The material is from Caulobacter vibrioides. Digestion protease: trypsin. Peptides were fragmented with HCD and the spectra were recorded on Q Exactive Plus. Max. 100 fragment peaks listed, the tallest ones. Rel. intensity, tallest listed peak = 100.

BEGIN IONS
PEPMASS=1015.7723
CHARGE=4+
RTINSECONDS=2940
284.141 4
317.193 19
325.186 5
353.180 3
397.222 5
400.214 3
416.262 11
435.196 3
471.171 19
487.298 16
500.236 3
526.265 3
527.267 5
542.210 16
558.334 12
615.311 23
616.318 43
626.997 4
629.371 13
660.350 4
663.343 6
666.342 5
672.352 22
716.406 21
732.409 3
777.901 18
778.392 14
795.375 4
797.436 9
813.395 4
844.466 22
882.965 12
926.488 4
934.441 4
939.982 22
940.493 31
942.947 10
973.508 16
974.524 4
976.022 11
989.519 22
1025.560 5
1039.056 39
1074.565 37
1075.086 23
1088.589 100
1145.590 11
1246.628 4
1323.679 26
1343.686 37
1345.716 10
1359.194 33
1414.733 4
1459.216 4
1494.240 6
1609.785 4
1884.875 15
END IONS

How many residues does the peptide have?
It has 39 residues.

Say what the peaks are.
y3 = 317.193, int PLN = 325.186, y4 = 416.262, int PEED = 471.171, y5 = 487.298, int PTATE = 500.236, int PEEDA = 542.210, y6 = 558.334, y13-17^2 = 615.311, b17^3 = 626.997, y7 = 629.371, y14-18^2 = 663.343, y14^2 = 672.352, y8 = 716.406, b14^2 = 777.901, y9 = 844.466, b16^2 = 882.965, y19-17^2 = 934.441, b17^2 = 939.982, y19^2 = 942.947, y10 = 973.508, b18^2 = 989.519, b19^2 = 1039.056, y11 = 1074.565, b20^2 = 1088.589, y12 = 1145.590, y13 = 1246.628, b24^2 = 1323.679, y14 = 1343.686, b25^2 = 1359.194, y15 = 1414.733, y29-17^2 = 1459.216, y19 = 1884.875

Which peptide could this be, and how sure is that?
TEGDRVIAQREEGLPLNVVVPEEDAPTATEQSAAAVAAR (confidence 0.99)